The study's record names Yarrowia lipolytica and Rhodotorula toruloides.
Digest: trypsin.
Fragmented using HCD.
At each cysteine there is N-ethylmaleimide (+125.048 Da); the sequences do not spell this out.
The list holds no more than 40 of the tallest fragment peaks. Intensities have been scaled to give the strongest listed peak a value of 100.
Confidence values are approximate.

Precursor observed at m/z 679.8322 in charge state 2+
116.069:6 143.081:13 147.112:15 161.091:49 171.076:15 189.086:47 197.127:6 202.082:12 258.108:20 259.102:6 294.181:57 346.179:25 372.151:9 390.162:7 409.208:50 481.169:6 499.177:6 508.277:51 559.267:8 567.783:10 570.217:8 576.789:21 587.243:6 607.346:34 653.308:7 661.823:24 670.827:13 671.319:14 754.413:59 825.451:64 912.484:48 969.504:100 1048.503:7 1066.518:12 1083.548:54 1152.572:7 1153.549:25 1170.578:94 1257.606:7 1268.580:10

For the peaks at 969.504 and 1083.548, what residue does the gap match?
The two peaks differ by 114.044; this matches asparagine (N), residue mass 114.043.

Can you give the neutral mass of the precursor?
M = (m/z − 1.00728) × 2 = 1357.650 Da.

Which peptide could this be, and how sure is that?
TSSNGSAFVVDFK (prob. 0.99)

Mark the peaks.
147.112 = y1, 294.181 = y2, 409.208 = y3, 508.277 = y4, 607.346 = y5, 754.413 = y6, 825.451 = y7, 912.484 = y8, 969.504 = y9, 1083.548 = y10, 1170.578 = y11, 1257.606 = y12, 189.086 = b2, 390.162 = b4, 1066.518 = y10-NH3, 1152.572 = y11-H2O, 1153.549 = y11-NH3, 576.789 = y11-H2O^2, 171.076 = b2-H2O, 258.108 = b3-H2O, 372.151 = b4-H2O, 587.243 = b7-H2O, 161.091 = a2, 670.827 = parent-H2O^2, 671.319 = parent-NH3^2, 202.082 = internal SN, 259.102 = internal SNG

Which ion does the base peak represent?
The signal at m/z 969.504 corresponds to y9, namely the last 9 residues (GSAFVVDFK), charge 1+.

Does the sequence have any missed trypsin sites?
None present.